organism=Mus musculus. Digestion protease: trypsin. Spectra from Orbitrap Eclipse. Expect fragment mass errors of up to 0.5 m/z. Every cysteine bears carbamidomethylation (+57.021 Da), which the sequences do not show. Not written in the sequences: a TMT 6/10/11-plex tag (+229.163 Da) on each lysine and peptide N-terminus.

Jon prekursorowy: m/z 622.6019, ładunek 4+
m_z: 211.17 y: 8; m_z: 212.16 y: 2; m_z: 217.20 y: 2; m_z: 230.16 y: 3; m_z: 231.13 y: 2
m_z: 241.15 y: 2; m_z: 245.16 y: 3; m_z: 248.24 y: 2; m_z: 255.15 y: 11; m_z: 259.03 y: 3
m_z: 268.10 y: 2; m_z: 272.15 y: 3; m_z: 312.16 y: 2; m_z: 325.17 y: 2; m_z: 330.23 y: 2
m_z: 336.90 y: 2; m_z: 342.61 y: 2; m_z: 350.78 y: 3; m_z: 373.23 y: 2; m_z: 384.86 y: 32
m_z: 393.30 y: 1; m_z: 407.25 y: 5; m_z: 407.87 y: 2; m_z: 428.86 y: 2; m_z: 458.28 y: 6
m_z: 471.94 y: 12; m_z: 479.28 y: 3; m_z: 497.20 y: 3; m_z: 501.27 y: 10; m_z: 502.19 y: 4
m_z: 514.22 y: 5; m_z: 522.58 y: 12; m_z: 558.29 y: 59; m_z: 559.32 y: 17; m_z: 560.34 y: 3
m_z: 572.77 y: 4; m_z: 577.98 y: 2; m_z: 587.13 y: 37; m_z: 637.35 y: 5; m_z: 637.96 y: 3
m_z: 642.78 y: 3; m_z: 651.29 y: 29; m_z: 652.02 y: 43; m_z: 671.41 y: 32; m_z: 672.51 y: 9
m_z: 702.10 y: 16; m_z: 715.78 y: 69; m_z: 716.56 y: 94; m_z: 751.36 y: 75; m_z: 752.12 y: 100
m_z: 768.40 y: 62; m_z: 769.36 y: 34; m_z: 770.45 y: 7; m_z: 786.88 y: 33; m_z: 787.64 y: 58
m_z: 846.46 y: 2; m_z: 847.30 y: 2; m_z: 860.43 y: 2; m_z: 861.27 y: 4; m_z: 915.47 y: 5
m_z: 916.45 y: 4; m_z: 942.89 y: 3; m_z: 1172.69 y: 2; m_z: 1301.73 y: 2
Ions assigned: 272.15: y2 | 373.23: y3 | 501.27: y5 | 558.29: y6 | 671.41: y7 | 768.40: y8 | 384.86: y8^2+ | 915.47: y9 | 458.28: y9^2+ | 350.78: b2^2+ | 407.25: b3^2+ | 471.94: b4^2+ | 522.58: b5^2+ | 1172.69: b6 | 587.13: b6^2+ | 1301.73: b7 | 651.29: b7^2+ | 715.78: b8^2+ | 751.36: b9^2+ | 786.88: b10^2+ | 255.15: y2-17 | 502.19: y5 isotope | 559.32: y6 isotope | 769.36: y8 isotope
Shortlist:
1. KLLETEEEAAFPLGGATPR [99%]
Modifications: only the fixed ones; Molecular formula: C106[13C]8H185N25[15N]2O34; Share of listed intensity explained: 57%; Measured neutral mass: 2486.378 Da; Residues the ladder does not order: K1-L2, G15-A16, P18-R19